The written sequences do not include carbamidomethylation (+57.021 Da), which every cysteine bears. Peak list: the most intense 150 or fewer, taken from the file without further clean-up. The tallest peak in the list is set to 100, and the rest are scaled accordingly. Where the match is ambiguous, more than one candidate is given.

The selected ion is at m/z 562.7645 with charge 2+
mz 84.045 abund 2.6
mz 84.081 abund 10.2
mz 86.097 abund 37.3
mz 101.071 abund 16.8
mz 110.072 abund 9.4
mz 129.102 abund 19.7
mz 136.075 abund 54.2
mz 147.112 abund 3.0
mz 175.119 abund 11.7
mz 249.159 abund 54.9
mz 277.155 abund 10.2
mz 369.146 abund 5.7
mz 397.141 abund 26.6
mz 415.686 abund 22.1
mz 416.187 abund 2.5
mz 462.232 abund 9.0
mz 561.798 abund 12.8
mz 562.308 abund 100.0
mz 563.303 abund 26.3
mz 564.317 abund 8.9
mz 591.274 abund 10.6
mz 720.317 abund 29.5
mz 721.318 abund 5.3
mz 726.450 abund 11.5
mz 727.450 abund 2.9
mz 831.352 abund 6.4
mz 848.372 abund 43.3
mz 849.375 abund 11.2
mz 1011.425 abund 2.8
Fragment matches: 84.045 = imm(E-H2O), 86.097 = imm(L/I), 101.071 = imm(Q), 136.075 = imm(Y), 175.119 = y1, 249.159 = a2, 277.155 = b2, 415.686 = y7-H2O 2+, 416.187 = y7-H2O 2+ isotope, 462.232 = y4, 591.274 = y5, 720.317 = y6, 721.318 = y6 isotope, 831.352 = y7-NH3, 848.372 = y7, 849.375 = y7 isotope
Possible identities:
* LYQEESAER (prob. 99%)
Mods: none
Formula: C47H73N13O19
Monoisotopic mass: 1123.5146 Da
Precursor mass error: -0.1 ppm
Source protein: YD repeat-containing protein (PP_1887, Q88LP2)
Residues: 525-533
Organism: Pseudomonas putida
Neutral mass: 1123.514 Da

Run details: Species: Pseudomonas putida KT2440. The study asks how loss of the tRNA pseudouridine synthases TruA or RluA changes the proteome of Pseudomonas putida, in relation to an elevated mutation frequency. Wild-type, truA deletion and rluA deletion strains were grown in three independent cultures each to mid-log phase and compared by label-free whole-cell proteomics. Conditions of this sample: strain: PaW85 (KT2440 isogenic); material: whole cells; genotype: wild type; medium: M9 glucose + casamino acids; time: mid-log phase. Enzyme used for proteolysis: trypsin. The mass spectrometer used for acquisition was LTQ Orbitrap XL.